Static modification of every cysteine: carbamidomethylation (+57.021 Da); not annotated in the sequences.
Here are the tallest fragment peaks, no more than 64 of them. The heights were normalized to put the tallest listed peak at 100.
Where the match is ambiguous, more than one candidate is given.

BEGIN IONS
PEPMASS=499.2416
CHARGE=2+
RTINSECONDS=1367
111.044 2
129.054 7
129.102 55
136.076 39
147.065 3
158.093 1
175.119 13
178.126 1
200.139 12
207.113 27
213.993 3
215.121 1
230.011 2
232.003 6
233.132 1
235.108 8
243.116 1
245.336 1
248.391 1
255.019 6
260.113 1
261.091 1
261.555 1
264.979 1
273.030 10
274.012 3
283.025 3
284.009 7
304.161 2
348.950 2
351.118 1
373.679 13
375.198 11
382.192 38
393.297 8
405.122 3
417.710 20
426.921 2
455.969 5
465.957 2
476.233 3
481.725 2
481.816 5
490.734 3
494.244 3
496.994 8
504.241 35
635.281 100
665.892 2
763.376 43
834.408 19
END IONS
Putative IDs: {"YAKMEAER": 0.99}
Calculated monoisotopic mass: 996.4699 Da
Mass error: -1.2 ppm
Protein match: Complexin-1 (CPLX1, O14810)
Organism: Homo sapiens
Fragment matches: y5 = 635.281; y6 = 763.376; immonium Y = 136.076; y6++ = 382.192; y4 = 504.241; a2 = 207.113; y7++ = 417.710; y7 = 834.408; y1 = 175.119; y6-NH3++ = 373.679; int. AK = 200.139; y3 = 375.198; b2 = 235.108; b4-H2O = 476.233; b4 = 494.244; precursor-NH3++ = 490.734; y2 = 304.161; int. ME = 261.091; y1-NH3 = 158.093

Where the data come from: The sample is from Homo sapiens. Digestion protease: trypsin. The experiment used HCD for fragmentation.